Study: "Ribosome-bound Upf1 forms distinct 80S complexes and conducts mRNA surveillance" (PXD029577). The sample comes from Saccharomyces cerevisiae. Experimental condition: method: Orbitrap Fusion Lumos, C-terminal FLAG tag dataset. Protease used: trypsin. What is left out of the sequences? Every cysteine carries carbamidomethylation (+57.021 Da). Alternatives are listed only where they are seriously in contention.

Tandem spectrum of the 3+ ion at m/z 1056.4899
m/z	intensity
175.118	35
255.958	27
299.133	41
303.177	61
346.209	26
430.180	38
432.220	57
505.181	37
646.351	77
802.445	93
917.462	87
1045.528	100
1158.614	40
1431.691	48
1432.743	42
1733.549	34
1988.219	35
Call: MNPYLSEFPSNM[+15.9949]FYEGSLQNGVTIEQR, probability 40%; else M[+15.9949]NPYLSEFPSNMFYEGSLQNGVTIEQR, probability 20%
Explained peaks, assuming the first: {"y1": 175.118, "internal-PSN": 299.133, "y2": 303.177, "y3": 432.220, "y5": 646.351, "y7": 802.445}